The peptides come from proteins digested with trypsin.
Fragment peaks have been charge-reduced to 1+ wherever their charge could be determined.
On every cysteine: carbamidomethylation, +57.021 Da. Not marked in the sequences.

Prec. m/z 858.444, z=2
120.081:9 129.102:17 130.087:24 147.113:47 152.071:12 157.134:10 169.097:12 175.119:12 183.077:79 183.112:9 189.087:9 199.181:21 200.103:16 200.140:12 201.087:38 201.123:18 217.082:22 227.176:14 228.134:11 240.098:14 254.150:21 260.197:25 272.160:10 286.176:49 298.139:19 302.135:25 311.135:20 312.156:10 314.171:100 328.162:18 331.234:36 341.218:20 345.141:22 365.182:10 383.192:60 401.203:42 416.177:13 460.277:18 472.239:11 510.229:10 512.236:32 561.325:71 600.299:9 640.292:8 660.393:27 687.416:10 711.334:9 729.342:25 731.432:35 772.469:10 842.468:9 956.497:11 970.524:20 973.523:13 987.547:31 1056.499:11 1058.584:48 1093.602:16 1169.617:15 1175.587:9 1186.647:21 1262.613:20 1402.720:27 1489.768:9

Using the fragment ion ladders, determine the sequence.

Precursor: m/z 858.444; charge: 2+; neutral mass: 1714.873 Da.

With water plus a proton (19.018) as the starting point, the y ladder from the C-terminus reads:
y1 147.113: +128.095 = K
y2 260.197: +113.084 = L/I
y3 331.234: +71.037 = A
y4 460.277: +129.043 = E
y5 561.325: +101.048 = T
y6 660.393: +99.068 = V
y7 731.432: +71.039 = A
y9 987.547: +256.115 = a gap consistent with Q + Q
y10 1058.584: +71.037 = A
y11 1186.647: +128.063 = Q
y13 1402.720: +216.073 = possibly D + T, or E + S
From the end of the y ladder to the whole peptide (MH+): 313.16 = a gap, left open

Take a proton (1.007) as the start and read the b series from the N-terminus:
b2 201.087: +200.080 = possibly A + E
b3 314.171: +113.084 = L/I
b4 401.203: +87.032 = S
b(n) 729.342: +328.139 = a gap, left open
b(n) 1056.499: +327.157 = a gap, left open

b 401.203 plus y 1186.647 differs from the neutral mass plus two protons by 129.04 = E

Putting the steps together: [200.080]LSEQA[256.115]AVTEALK. This is not a full sequence. L is written for L/I.

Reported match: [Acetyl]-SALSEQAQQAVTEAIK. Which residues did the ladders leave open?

Gap 200.080 -> [Acetyl]-SA (200.080)
Gap 256.115 -> QQ (256.117)
Its calculated mass is 1714.874 Da, and the precursor gives 1714.873.

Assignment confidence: very high
Peak identities: y1+ at 147.113, y2+ at 260.197, y3+ at 331.234, y4+ at 460.277, y5+ at 561.325, y6+ at 660.393, y7+ at 731.432, y9+ at 987.547, y10+ at 1058.584, y11+ at 1186.647, y13+ at 1402.720, b2+ at 201.087, b3+ at 314.171, b4+ at 401.203, b7+ at 729.342, b10+ at 1056.499, y1-H2O+ at 129.102, y1-NH3+ at 130.087, y8-NH3+ at 842.468, y9-NH3+ at 970.524, y11-NH3+ at 1169.617, b2-H2O+ at 183.077, b4-H2O+ at 383.192, b5-H2O+ at 512.236, b6-H2O+ at 640.292, b7-H2O+ at 711.334, a3+ at 286.176, int(LS-H2O) at 183.112, int(SE-CO) at 189.087, int(QA) at 200.103, int(LS) at 201.123, int(SE) at 217.082, int(ALS-H2O) at 254.150, int(ALS) at 272.160, int(TEA) at 302.135, int(QAQ) at 328.162, int(SEQ) at 345.141, int(SEQA) at 416.177